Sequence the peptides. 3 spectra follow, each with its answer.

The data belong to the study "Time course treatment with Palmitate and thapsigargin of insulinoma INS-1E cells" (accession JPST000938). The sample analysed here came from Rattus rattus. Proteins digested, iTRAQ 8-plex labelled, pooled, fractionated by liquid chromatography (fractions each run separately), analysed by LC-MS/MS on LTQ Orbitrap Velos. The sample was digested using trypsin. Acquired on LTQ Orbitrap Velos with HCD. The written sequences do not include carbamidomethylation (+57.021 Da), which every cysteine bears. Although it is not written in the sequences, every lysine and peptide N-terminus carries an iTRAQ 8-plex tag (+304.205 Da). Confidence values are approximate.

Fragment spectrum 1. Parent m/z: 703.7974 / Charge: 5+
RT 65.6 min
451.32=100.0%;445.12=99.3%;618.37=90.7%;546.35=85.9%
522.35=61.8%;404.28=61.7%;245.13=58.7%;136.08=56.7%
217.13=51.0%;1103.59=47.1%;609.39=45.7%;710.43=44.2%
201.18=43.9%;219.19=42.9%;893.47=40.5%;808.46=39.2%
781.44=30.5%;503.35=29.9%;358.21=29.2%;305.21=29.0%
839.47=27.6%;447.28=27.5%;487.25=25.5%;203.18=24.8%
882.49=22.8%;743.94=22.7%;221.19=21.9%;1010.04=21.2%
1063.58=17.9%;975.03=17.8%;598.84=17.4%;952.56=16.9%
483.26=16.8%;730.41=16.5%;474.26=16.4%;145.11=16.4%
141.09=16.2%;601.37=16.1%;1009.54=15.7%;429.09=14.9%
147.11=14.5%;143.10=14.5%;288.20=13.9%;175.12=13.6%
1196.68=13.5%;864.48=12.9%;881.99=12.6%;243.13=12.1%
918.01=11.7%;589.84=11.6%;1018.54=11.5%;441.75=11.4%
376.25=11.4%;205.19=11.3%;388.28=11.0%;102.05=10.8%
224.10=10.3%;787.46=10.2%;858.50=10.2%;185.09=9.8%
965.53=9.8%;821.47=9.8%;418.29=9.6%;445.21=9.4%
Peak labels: 451.32 = y1+; 522.35 = y2+; 609.39 = y3+; 710.43 = y4+; 839.47 = y5+; 952.56 = y6+; 1196.68 = y8+; 598.84 = y8++; 404.28 = b1+; 503.35 = b2+; 618.37 = b3+; 781.44 = b4+; 882.49 = b5+; 743.94 = b8++; 808.46 = b9++; 881.99 = b10++; 975.03 = b12++; 1018.54 = b13++; 1103.59 = b15++; 821.47 = y5-H2O+; 589.84 = y8-H2O++; 864.48 = b5-H2O+; 965.53 = b6-H2O+; 1009.54 = b13-H2O++; 1010.04 = b13-NH3++; 217.13 = int PF-CO; 243.13 = int LE; 245.13 = int PF; 358.21 = int IPF; 487.25 = int PFLE; 102.05 = imm(E); 136.08 = imm(Y); 305.21 = cleaved tag
ID: VVDYTTAKEFADSLGIPFLETSAK
Certainty: 0.99
Calculated mass: 3513.9375 Da
Mass error: +3.7 ppm
Bond coverage: 18 of 23

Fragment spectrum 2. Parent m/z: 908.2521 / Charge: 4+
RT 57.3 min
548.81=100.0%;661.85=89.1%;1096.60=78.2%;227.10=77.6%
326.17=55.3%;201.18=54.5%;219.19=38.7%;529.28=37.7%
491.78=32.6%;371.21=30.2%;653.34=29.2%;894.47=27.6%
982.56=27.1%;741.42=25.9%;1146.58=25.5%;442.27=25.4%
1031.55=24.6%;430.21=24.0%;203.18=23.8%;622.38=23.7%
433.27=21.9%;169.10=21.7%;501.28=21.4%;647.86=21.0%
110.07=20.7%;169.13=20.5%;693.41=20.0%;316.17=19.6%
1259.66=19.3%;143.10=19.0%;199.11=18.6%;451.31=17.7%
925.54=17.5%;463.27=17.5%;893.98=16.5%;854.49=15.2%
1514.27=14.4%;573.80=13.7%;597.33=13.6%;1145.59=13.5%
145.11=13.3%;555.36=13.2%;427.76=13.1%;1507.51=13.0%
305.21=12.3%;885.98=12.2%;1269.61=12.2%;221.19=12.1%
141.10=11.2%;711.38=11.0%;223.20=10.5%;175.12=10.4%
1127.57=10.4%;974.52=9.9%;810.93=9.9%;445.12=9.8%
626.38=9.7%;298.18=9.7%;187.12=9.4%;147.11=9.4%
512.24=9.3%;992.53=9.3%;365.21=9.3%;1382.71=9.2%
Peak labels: 451.31 = y1+; 622.38 = y3+; 693.41 = y4+; 974.52 = y7+; 1031.55 = y8+; 1145.59 = y9+; 893.98 = y15++; 442.27 = b1+; 555.36 = b2+; 626.38 = b3+; 741.42 = b4+; 371.21 = b4++; 854.49 = b5+; 427.76 = b5++; 925.54 = b6+; 463.27 = b6++; 982.56 = b7+; 491.78 = b7++; 1096.60 = b8+; 548.81 = b8++; 597.33 = b9++; 661.85 = b10++; 711.38 = b11++; 1127.57 = y9-H2O+; 653.34 = b10-NH3++; 141.10 = int PA-CO; 169.10 = int PA; 199.11 = int PE-CO; 227.10 = int PE; 316.17 = int PAF; 326.17 = int PEV; 365.21 = int PVPA; 430.21 = int PAFN; 529.28 = int PAFNV; 110.07 = imm(H); 305.21 = cleaved tag; 894.47 = y15++ M+1
ID: HIADLAGNPEVILPVPAFNVINGGSHAGNK
Certainty: 0.99
Calculated mass: 3628.9939 Da
Mass error: -4.0 ppm
Bond coverage: 18 of 29

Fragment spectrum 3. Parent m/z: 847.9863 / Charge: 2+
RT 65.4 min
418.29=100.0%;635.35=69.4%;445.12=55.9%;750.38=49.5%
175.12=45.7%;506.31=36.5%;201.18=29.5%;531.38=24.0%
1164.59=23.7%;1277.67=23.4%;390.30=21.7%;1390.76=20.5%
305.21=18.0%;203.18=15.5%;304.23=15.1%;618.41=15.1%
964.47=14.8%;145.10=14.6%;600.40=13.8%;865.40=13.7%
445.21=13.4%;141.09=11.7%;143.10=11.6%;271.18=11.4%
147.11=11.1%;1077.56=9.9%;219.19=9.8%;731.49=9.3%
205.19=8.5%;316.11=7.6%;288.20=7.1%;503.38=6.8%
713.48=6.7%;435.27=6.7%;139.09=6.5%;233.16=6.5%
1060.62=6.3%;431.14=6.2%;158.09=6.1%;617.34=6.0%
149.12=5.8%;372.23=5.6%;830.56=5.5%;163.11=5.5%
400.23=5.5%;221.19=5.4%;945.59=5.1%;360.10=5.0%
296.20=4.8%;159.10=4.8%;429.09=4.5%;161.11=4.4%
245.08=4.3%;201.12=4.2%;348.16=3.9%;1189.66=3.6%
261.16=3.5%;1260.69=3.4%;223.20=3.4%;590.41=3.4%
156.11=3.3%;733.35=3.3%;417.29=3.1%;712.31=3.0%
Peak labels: 175.12 = y1+; 288.20 = y2+; 435.27 = y3+; 506.31 = y4+; 635.35 = y5+; 750.38 = y6+; 865.40 = y7+; 964.47 = y8+; 1077.56 = y9+; 1164.59 = y10+; 1277.67 = y11+; 418.29 = b1+; 531.38 = b2+; 618.41 = b3+; 731.49 = b4+; 830.56 = b5+; 945.59 = b6+; 1060.62 = b7+; 1189.66 = b8+; 1260.69 = b9+; 158.09 = y1-NH3+; 271.18 = y2-NH3+; 617.34 = y5-H2O+; 733.35 = y6-NH3+; 600.40 = b3-H2O+; 713.48 = b4-H2O+; 390.30 = a1+; 503.38 = a2+; 590.41 = a3+; 201.12 = int LS; 233.16 = int FI-CO; 245.08 = int DE; 261.16 = int FI; 316.11 = int DEA; 348.16 = int EAF; 360.10 = int DDE; 431.14 = int DDEA; 305.21 = cleaved tag
ID: LLSLVDDEAFIR
Certainty: 0.99
Calculated mass: 1693.9557 Da
Mass error: +1.4 ppm
Bond coverage: 11 of 11